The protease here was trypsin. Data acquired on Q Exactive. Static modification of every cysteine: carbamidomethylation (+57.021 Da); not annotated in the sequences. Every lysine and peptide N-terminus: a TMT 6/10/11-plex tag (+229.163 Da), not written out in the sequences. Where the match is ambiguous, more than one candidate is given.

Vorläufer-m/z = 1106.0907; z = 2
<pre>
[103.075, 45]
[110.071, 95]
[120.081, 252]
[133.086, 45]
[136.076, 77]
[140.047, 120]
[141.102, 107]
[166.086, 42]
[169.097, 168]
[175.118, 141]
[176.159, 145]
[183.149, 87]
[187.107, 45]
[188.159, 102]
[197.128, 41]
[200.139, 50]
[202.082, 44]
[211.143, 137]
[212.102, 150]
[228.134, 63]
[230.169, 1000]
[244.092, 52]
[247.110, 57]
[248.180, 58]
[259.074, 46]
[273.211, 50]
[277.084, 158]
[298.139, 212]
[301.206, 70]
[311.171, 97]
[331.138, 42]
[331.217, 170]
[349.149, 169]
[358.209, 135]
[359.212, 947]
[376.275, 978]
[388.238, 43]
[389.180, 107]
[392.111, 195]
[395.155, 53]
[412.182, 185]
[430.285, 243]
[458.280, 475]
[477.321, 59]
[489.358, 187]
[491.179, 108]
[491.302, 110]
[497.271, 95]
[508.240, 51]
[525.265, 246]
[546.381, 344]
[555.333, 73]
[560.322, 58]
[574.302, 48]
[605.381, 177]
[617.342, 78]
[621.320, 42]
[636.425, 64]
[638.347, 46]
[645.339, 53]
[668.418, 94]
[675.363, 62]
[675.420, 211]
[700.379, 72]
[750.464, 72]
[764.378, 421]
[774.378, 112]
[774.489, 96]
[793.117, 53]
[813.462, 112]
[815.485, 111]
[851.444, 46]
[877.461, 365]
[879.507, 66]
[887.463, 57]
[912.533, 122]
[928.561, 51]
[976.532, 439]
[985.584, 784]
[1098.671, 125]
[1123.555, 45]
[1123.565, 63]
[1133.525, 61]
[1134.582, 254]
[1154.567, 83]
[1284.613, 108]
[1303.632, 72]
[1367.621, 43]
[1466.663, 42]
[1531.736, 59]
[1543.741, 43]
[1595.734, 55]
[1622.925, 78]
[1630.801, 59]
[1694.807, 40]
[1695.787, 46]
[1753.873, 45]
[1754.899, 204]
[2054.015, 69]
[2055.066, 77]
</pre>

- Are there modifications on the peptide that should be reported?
  No, none.

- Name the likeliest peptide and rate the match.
  EVPLFIECDENFIK
ID confidence: very high

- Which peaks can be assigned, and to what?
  {"230.17": "intact tag", "376.28": "y(1)", "359.21": "b(1)", "458.28": "b(2)", "976.53": "y(6)-H2O", "877.46": "y(12)²⁺", "120.08": "immonium F", "430.29": "a(2)", "489.36": "y(2)", "331.22": "a(1)", "358.21": "PLF internal", "815.49": "b(5)", "668.42": "b(4)", "1154.57": "y(7)", "555.33": "b(3)", "750.46": "y(4)", "879.51": "y(5)", "636.43": "y(3)", "928.56": "b(6)", "1543.74": "y(10)"}

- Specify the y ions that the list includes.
  y1, y2, y3, y4, y5, y7, y10 and y12.

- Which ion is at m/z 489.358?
  The ion y(2) accounts for m/z 489.358: the last 2 residues (IK), charge 1+.